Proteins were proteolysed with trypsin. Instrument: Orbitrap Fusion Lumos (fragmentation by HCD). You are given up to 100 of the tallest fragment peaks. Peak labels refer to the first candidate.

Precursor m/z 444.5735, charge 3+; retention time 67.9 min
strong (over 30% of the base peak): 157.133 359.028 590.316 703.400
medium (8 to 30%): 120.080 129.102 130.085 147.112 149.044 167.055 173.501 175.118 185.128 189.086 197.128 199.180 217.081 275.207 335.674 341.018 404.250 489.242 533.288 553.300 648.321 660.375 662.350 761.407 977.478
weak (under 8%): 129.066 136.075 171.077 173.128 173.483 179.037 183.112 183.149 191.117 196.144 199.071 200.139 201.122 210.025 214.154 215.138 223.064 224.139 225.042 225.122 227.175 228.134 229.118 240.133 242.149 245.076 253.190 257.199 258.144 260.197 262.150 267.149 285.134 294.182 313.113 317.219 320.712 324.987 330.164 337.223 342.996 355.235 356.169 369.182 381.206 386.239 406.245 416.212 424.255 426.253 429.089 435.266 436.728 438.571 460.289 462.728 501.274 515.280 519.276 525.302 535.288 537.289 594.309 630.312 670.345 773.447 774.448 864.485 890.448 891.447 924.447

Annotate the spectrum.
mz,ion
147.112,y1 +K
275.207,y2 +K
404.250,y3 +E
533.288,y4 +E
267.149,y4++
648.321,y5 +D
761.407,y6 +L
381.206,y6++
890.448,y7 +E
977.478,y8 +S
489.242,y8++
242.149,b2 +QL
355.235,b3 +L
129.102,y1-H2O
130.085,y1-NH3
257.199,y2-H2O
386.239,y3-H2O
515.280,y4-H2O
258.144,y4-H2O++
630.312,y5-H2O
436.728,y7-H2O++
224.139,b2-H2O
225.122,b2-NH3
337.223,b3-H2O
424.255,b4-H2O
553.300,b5-H2O
214.154,a2
438.571,parent-H2O+++
330.164,internal LSE
891.447,y7 M+1

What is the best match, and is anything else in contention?
QLLSELDEEKK
Match confidence: near certain, 99%

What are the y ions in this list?
y1, y2, y3, y4, y5, y6, y7 and y8.

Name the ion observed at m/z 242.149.
m/z 242.149 is due to b2, that is, the first 2 residues (QL), charge 1+.

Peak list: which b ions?
b2 and b3.

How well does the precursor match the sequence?
Against the calculated m/z of 444.5733, the error is +0.5 ppm.